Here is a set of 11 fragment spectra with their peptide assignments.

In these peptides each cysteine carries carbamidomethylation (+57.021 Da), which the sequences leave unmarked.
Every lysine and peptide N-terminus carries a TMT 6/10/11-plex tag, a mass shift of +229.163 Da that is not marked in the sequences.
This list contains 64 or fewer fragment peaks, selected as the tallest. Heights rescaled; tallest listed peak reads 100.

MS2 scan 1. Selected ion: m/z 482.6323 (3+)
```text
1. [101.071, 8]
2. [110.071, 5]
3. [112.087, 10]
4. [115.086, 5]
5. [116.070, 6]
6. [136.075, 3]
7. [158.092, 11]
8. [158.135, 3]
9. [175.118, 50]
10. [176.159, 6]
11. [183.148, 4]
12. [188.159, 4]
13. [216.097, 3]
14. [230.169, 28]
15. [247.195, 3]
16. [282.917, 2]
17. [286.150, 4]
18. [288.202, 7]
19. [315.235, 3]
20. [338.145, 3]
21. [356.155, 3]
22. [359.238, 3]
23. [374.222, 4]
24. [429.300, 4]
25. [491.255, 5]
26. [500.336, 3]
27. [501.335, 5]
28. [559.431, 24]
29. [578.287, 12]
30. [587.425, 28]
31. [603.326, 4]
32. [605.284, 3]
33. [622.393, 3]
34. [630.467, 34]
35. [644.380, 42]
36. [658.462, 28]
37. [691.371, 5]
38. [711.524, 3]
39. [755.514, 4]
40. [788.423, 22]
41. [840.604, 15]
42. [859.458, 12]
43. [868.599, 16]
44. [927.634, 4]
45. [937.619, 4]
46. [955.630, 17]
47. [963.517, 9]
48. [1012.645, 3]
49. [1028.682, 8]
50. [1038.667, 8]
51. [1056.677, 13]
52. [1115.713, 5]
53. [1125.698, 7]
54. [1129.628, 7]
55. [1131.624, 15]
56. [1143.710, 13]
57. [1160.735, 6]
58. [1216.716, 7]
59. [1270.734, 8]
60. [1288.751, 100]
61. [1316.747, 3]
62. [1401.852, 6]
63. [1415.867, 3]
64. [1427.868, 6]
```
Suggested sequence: KAPLSTSQR [0.99]
Modified residues: only the fixed ones
Fragment assignments: 175.118 [y1], 491.255 [y4], 578.287 [y5], 691.371 [y6], 788.423 [y7], 859.458 [y8], 587.425 [b1], 658.462 [b2], 755.514 [b3], 868.599 [b4], 955.630 [b5], 1056.677 [b6], 1143.710 [b7], 158.092 [y1-NH3], 286.150 [y2-NH3], 937.619 [b5-H2O], 1038.667 [b6-H2O], 1125.698 [b7-H2O], 559.431 [a1], 630.467 [a2], 840.604 [a4], 927.634 [a5], 1028.682 [a6], 1115.713 [a7], 216.097 [int(SQ)], 101.071 [imm. Q], 112.087 [imm. R-NH3], 230.169 [tag ion]

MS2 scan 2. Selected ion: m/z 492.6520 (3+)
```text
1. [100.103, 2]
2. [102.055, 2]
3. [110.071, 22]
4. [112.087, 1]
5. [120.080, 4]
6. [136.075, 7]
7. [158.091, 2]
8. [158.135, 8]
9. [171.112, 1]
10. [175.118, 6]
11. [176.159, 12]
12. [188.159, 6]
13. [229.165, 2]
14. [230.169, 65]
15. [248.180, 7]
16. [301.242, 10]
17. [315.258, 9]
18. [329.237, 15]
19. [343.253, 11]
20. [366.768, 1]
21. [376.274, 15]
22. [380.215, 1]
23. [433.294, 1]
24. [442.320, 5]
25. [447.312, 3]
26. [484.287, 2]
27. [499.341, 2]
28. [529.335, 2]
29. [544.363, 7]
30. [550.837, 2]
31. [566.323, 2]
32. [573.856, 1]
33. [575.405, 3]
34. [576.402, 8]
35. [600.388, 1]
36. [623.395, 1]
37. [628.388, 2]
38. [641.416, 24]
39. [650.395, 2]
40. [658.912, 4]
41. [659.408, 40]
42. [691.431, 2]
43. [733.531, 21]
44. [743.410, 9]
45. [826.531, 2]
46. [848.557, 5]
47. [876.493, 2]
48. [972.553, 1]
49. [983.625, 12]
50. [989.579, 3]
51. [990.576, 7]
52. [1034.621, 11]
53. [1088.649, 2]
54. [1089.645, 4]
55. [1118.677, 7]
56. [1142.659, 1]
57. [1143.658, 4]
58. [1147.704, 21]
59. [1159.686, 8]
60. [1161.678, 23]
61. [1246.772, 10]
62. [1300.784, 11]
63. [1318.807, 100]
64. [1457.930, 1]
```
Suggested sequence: VLGEDKK [0.99]
Modified residues: only the fixed ones
Fragment assignments: 376.274 [y1], 733.531 [y2], 848.557 [y3], 1034.621 [y5], 1147.704 [y6], 329.237 [b1], 442.320 [b2], 499.341 [b3], 628.388 [b4], 743.410 [b5], 550.837 [b6^2], 301.242 [a1], 600.388 [a4], 102.055 [imm. E], 230.169 [tag ion]

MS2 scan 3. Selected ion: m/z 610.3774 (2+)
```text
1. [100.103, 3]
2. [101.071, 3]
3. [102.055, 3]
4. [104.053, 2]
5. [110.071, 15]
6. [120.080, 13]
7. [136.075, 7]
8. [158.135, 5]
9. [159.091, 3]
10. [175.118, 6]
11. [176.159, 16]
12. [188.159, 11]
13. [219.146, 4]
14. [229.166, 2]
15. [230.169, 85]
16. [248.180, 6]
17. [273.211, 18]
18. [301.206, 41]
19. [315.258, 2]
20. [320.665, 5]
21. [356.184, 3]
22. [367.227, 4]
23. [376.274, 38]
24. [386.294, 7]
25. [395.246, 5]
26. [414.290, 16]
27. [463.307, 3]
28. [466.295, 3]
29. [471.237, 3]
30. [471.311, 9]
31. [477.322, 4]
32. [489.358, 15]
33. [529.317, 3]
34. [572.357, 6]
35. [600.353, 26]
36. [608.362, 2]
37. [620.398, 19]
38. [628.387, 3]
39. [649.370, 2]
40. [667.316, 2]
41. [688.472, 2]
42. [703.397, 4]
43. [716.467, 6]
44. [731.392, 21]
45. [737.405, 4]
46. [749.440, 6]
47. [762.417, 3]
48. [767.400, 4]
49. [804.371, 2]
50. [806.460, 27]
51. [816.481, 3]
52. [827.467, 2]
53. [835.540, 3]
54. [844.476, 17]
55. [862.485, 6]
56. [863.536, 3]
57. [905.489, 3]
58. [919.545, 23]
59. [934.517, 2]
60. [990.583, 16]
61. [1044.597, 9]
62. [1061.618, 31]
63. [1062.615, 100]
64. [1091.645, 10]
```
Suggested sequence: ALGEMLK [0.90]; alternatively AIGEMLK [0.10]
Modified residues: only the fixed ones
Fragment assignments under the best match: 376.274 [y1], 489.358 [y2], 620.398 [y3], 749.440 [y4], 806.460 [y5], 919.545 [y6], 301.206 [b1], 414.290 [b2], 471.311 [b3], 600.353 [b4], 731.392 [b5], 844.476 [b6], 273.211 [a1], 386.294 [a2], 572.357 [a4], 703.397 [a5], 816.481 [a6], 102.055 [imm. E], 104.053 [imm. M], 230.169 [tag ion]

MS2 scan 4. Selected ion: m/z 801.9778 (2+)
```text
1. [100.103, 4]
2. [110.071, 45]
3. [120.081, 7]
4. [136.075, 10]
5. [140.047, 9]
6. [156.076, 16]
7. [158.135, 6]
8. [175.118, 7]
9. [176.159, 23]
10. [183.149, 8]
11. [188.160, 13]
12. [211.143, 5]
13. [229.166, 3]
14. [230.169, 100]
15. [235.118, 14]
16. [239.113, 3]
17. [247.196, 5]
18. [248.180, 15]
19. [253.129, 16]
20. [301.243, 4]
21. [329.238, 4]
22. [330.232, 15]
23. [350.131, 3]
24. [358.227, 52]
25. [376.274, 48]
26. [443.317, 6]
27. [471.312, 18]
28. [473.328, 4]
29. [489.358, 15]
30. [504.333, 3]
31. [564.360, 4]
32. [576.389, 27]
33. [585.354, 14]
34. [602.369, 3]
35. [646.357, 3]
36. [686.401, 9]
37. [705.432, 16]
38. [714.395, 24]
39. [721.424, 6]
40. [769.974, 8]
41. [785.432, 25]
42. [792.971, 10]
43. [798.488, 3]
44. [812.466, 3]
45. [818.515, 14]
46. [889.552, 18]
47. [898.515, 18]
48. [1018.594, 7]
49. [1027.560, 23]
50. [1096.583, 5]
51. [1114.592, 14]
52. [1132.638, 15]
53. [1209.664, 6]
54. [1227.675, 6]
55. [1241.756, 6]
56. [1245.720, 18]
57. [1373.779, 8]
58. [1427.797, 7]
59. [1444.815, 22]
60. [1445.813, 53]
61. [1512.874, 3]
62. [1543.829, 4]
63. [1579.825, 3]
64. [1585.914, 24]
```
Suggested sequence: QLNEALESLK [0.99]
Modified residues: only the fixed ones
Fragment assignments: 376.274 [y1], 489.358 [y2], 576.389 [y3], 705.432 [y4], 818.515 [y5], 889.552 [y6], 1018.594 [y7], 1132.638 [y8], 1245.720 [y9], 358.227 [b1], 471.312 [b2], 585.354 [b3], 714.395 [b4], 785.432 [b5], 898.515 [b6], 1027.560 [b7], 1114.592 [b8], 1227.675 [b9], 1096.583 [b8-H2O], 1209.664 [b9-H2O], 330.232 [a1], 443.317 [a2], 686.401 [a4], 792.971 [parent-H2O^2], 230.169 [tag ion]

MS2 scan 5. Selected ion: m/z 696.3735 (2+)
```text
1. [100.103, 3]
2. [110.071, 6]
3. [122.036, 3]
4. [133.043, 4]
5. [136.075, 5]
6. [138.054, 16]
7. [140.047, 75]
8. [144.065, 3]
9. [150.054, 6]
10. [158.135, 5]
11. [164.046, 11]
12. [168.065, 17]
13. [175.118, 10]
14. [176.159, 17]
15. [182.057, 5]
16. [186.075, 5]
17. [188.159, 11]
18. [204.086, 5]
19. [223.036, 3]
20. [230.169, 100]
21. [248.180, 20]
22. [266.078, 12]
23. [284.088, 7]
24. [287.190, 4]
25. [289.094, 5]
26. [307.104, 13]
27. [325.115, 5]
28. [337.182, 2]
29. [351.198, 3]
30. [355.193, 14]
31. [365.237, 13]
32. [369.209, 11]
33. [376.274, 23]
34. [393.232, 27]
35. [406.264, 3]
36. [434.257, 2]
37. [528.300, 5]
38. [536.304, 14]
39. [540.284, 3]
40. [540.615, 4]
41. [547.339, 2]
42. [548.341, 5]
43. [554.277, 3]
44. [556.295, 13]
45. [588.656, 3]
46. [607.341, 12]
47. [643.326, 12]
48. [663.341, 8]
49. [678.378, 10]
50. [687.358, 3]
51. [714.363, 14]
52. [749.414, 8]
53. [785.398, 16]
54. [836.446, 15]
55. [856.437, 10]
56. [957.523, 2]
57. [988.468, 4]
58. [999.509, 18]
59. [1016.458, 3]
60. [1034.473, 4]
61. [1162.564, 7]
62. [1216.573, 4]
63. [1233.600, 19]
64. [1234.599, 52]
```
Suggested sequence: YYSAAACK [0.99]
Modified residues: only the fixed ones
Fragment assignments: 376.274 [y1], 536.304 [y2], 607.341 [y3], 678.378 [y4], 749.414 [y5], 836.446 [y6], 999.509 [y7], 393.232 [b1], 556.295 [b2], 643.326 [b3], 714.363 [b4], 785.398 [b5], 856.437 [b6], 1016.458 [b7], 365.237 [a1], 528.300 [a2], 988.468 [a7], 133.043 [imm. C(cam)], 136.075 [imm. Y], 230.169 [tag ion]

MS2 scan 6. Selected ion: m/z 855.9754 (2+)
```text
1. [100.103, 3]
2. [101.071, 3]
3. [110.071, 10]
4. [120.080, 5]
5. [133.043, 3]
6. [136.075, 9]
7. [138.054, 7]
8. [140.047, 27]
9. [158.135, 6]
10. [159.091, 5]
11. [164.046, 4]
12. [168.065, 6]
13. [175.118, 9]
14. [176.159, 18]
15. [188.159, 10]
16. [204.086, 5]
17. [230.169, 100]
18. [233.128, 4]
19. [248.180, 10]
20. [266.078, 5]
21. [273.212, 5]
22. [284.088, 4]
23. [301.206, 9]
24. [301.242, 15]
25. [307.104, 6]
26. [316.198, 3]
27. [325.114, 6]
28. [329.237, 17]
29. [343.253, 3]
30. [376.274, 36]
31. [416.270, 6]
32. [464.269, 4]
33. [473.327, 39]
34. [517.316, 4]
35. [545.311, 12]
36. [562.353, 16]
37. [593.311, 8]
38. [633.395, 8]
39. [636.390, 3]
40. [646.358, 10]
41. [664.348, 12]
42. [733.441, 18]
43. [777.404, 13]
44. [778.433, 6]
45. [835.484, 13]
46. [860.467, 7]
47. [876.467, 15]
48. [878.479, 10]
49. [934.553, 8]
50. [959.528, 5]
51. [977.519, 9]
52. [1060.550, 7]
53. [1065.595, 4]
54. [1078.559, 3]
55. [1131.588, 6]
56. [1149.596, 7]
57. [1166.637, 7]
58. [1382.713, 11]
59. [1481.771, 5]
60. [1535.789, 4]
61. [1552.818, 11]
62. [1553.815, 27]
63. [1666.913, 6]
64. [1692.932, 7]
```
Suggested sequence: VSETMVTTAWK [0.99]
Modified residues: only the fixed ones
Fragment assignments: 376.274 [y1], 562.353 [y2], 633.395 [y3], 835.484 [y5], 934.553 [y6], 1065.595 [y7], 1166.637 [y8], 1382.713 [y10], 329.237 [b1], 416.270 [b2], 545.311 [b3], 646.358 [b4], 777.404 [b5], 876.467 [b6], 977.519 [b7], 1078.559 [b8], 1149.596 [b9], 1060.550 [b8-H2O], 1131.588 [b9-H2O], 301.242 [a1], 517.316 [a3], 159.091 [imm. W], 230.169 [tag ion]

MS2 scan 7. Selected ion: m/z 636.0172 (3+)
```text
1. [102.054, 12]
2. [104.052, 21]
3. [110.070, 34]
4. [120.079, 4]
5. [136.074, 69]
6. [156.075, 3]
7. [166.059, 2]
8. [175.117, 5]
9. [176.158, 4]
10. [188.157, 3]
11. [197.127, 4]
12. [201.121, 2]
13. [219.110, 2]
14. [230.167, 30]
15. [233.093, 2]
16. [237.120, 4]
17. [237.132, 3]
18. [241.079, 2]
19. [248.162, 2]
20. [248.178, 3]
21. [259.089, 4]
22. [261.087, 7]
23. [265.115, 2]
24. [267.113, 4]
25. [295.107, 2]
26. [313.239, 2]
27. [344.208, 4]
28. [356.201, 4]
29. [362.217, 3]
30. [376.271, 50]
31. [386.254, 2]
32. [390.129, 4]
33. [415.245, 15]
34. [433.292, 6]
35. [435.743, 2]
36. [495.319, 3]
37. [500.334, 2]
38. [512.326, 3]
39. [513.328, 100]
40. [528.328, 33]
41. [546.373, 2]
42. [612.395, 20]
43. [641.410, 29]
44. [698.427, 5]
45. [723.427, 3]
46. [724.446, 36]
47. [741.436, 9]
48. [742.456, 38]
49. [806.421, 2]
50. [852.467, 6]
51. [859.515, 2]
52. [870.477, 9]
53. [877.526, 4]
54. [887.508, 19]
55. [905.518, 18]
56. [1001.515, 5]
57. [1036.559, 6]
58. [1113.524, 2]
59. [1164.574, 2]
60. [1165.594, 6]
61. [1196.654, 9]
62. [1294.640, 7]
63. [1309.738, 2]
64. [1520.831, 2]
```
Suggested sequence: NALLTYMEEVHK [0.99]
Modified residues: only the fixed ones
Fragment assignments: 376.271 [y1], 513.328 [y2], 612.395 [y3], 741.436 [y4], 870.477 [y5], 435.743 [y5^2], 1001.515 [y6], 1164.574 [y7], 344.208 [b1], 415.245 [b2], 528.328 [b3], 641.410 [b4], 742.456 [b5], 905.518 [b6], 1036.559 [b7], 1165.594 [b8], 1294.640 [b9], 495.319 [y2-H2O], 723.427 [y4-H2O], 362.217 [y4-H2O^2], 852.467 [y5-H2O], 724.446 [b5-H2O], 887.508 [b6-H2O], 500.334 [a3], 877.526 [a6], 233.093 [int(ME-CO)], 237.120 [int(TY-CO)], 237.132 [int(VH)], 241.079 [int(EE-H2O)], 259.089 [int(EE)], 261.087 [int(ME)], 265.115 [int(TY)], 267.113 [int(YM-CO)], 295.107 [int(YM)], 390.129 [int(MEE)], 102.054 [imm. E], 104.052 [imm. M], 110.070 [imm. H], 136.074 [imm. Y], 230.167 [tag ion]

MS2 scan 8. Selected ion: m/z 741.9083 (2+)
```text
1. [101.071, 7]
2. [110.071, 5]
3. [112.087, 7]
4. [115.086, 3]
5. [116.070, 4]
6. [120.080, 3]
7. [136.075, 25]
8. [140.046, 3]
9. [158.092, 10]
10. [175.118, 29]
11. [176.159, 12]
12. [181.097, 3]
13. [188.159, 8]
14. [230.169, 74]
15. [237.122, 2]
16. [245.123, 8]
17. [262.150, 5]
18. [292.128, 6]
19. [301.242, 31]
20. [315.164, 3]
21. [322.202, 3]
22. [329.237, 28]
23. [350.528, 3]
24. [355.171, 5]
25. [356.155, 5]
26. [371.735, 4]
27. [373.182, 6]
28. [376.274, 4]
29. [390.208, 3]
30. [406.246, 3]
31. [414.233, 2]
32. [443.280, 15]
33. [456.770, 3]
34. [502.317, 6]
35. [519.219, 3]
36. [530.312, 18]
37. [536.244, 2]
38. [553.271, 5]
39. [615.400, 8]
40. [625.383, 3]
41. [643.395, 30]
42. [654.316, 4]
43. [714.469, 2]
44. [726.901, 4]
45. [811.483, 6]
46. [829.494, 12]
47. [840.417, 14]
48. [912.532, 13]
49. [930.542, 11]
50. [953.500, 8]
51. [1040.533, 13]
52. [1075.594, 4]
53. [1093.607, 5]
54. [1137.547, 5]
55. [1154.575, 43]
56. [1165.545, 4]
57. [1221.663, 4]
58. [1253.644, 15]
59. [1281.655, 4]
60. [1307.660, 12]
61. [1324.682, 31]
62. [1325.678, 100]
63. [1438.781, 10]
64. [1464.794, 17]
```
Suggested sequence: VNSLVSTYQSR [0.99]
Modified residues: only the fixed ones
Fragment assignments: 175.118 [y1], 262.150 [y2], 390.208 [y3], 553.271 [y4], 654.316 [y5], 840.417 [y7], 953.500 [y8], 1040.533 [y9], 1154.575 [y10], 329.237 [b1], 443.280 [b2], 530.312 [b3], 643.395 [b4], 829.494 [b6], 930.542 [b7], 1093.607 [b8], 1221.663 [b9], 158.092 [y1-NH3], 245.123 [y2-NH3], 373.182 [y3-NH3], 536.244 [y4-NH3], 1137.547 [y10-NH3], 625.383 [b4-H2O], 811.483 [b6-H2O], 912.532 [b7-H2O], 1075.594 [b8-H2O], 301.242 [a1], 502.317 [a3], 615.400 [a4], 292.128 [int(YQ)], 315.164 [int(NSL)], 414.233 [int(NSLV)], 101.071 [imm. Q], 112.087 [imm. R-NH3], 136.075 [imm. Y], 230.169 [tag ion]

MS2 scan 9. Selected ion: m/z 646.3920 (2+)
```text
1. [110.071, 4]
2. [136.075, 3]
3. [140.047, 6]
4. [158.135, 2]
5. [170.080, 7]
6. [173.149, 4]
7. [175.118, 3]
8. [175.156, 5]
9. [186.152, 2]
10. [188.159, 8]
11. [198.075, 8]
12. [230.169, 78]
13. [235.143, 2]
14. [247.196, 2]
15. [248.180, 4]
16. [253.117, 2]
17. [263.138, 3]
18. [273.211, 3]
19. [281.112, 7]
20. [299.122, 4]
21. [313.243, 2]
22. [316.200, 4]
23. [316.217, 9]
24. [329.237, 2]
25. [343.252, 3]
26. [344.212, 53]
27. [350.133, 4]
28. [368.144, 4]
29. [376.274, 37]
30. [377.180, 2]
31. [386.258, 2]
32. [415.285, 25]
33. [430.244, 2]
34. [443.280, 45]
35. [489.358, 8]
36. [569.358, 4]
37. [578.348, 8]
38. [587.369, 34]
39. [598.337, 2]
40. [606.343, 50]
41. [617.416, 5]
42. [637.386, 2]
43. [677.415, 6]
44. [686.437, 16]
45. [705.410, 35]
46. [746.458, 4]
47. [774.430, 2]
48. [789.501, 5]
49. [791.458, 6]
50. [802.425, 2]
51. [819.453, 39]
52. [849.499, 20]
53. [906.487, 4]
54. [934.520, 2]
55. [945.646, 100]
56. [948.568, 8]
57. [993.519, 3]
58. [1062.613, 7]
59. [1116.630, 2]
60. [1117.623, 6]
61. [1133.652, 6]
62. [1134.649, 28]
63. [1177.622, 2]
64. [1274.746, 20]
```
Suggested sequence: NVYVNPK [0.99]
Modified residues: only the fixed ones
Fragment assignments: 376.274 [y1], 587.369 [y3], 686.437 [y4], 849.499 [y5], 948.568 [y6], 344.212 [b1], 443.280 [b2], 606.343 [b3], 705.410 [b4], 819.453 [b5], 569.358 [y3-H2O], 802.425 [b5-NH3], 316.217 [a1], 415.285 [a2], 578.348 [a3], 677.415 [a4], 791.458 [a5], 637.386 [parent-H2O^2], 235.143 [int(VY-CO)], 263.138 [int(VY)], 377.180 [int(YVN)], 136.075 [imm. Y], 230.169 [tag ion]

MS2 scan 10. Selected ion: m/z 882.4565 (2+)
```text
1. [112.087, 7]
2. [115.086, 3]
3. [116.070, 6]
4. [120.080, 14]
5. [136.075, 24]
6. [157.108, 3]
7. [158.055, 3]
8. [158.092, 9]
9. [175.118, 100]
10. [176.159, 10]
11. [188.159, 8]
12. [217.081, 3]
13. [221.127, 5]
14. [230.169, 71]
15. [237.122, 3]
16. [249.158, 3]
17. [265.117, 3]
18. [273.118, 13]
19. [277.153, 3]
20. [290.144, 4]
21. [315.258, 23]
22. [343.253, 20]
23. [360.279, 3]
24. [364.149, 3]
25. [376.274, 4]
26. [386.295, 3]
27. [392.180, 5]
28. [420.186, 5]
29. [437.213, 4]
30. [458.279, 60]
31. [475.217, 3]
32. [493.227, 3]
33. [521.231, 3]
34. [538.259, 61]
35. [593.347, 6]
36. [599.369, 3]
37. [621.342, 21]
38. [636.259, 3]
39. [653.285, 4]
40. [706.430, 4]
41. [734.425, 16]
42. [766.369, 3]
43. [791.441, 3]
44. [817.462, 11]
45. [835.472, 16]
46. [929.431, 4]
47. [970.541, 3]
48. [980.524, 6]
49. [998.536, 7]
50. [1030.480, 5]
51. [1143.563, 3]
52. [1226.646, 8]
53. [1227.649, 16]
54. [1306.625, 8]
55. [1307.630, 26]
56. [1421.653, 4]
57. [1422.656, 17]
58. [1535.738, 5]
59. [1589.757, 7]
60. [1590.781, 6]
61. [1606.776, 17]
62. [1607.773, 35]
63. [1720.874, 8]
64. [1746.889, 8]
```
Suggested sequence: IDYLTYLDTFDR [0.99]
Modified residues: only the fixed ones
Fragment assignments: 175.118 [y1], 290.144 [y2], 437.213 [y3], 538.259 [y4], 653.285 [y5], 766.369 [y6], 929.431 [y7], 1030.480 [y8], 1143.563 [y9], 1306.625 [y10], 1421.653 [y11], 343.253 [b1], 458.279 [b2], 621.342 [b3], 734.425 [b4], 835.472 [b5], 998.536 [b6], 1226.646 [b8], 157.108 [y1-H2O], 158.092 [y1-NH3], 273.118 [y2-NH3], 420.186 [y3-NH3], 521.231 [y4-NH3], 636.259 [y5-NH3], 817.462 [b5-H2O], 980.524 [b6-H2O], 315.258 [a1], 593.347 [a3], 706.430 [a4], 970.541 [a6], 217.081 [int(DT)], 237.122 [int(TY-CO)], 249.158 [int(YL-CO)], 265.117 [int(TY)], 277.153 [int(YL)], 364.149 [int(DTF)], 392.180 [int(DYL)], 493.227 [int(DYLT)], 112.087 [imm. R-NH3], 120.080 [imm. F], 136.075 [imm. Y], 230.169 [tag ion]

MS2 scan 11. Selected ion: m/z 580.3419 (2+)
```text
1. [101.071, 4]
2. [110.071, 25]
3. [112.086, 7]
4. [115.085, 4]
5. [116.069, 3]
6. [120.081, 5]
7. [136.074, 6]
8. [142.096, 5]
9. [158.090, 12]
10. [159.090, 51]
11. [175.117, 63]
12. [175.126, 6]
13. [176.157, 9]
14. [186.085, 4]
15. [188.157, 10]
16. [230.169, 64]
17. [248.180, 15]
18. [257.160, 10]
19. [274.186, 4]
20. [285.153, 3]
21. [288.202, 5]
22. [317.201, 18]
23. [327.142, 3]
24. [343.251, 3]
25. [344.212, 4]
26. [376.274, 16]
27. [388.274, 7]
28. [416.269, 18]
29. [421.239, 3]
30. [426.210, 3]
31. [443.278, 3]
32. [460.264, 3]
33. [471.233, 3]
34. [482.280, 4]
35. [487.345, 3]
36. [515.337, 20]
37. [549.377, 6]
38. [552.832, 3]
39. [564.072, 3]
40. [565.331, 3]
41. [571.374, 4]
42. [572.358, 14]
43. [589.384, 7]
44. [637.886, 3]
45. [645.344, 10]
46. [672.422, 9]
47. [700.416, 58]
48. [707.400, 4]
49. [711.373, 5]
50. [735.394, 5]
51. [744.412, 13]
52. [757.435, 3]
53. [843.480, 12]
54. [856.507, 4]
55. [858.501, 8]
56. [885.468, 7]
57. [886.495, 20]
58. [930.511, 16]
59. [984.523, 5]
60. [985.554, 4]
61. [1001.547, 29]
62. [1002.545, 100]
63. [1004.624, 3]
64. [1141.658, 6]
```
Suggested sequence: SVVGQWVR [0.99]
Modified residues: only the fixed ones
Fragment assignments: 175.117 [y1], 274.186 [y2], 460.264 [y3], 645.344 [y5], 744.412 [y6], 843.480 [y7], 317.201 [b1], 416.269 [b2], 515.337 [b3], 572.358 [b4], 700.416 [b5], 886.495 [b6], 985.554 [b7], 158.090 [y1-NH3], 257.160 [y2-NH3], 388.274 [a2], 487.345 [a3], 672.422 [a5], 858.501 [a6], 186.085 [int(GQ)], 285.153 [int(VGQ)], 471.233 [int(VGQW)], 101.071 [imm. Q], 112.086 [imm. R-NH3], 159.090 [imm. W], 230.169 [tag ion]

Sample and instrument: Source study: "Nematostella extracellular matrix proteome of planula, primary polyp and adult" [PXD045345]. Organism(s): Nematostella vectensis. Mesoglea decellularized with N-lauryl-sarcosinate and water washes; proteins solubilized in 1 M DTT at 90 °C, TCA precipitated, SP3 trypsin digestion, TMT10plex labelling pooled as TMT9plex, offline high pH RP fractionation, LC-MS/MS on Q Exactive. Proteins were digested with trypsin. Spectra were acquired on Q Exactive.